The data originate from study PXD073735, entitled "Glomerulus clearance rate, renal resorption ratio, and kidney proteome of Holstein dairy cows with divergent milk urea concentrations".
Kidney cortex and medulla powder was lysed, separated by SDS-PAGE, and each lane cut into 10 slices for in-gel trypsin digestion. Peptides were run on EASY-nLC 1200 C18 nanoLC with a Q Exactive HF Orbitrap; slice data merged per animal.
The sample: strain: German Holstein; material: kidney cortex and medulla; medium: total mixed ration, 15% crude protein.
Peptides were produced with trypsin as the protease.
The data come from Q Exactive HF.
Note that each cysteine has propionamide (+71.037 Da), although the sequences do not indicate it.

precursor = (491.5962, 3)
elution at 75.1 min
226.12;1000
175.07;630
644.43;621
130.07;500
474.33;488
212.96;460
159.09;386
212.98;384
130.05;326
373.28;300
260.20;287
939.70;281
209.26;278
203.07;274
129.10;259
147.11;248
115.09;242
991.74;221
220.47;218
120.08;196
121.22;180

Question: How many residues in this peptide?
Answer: Residue count: 13.

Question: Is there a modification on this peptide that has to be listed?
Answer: No modification to report.

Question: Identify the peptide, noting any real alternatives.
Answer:
  DSPQWSQGLTLLK | 99%

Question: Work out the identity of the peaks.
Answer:
| m/z | ion |
|---|---|
| 147.11 | y1 |
| 260.20 | y2 |
| 373.28 | y3 |
| 474.33 | y4 |
| 644.43 | y6 |
| 203.07 | b2 |
| 129.10 | y1-H2O |
| 175.07 | a2 |
| 226.12 | int. PQ |
| 159.09 | immonium W |

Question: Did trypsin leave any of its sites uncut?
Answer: None were missed.

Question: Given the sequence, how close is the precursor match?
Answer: The calculated m/z comes out at 491.5963, for an error of -0.2 ppm.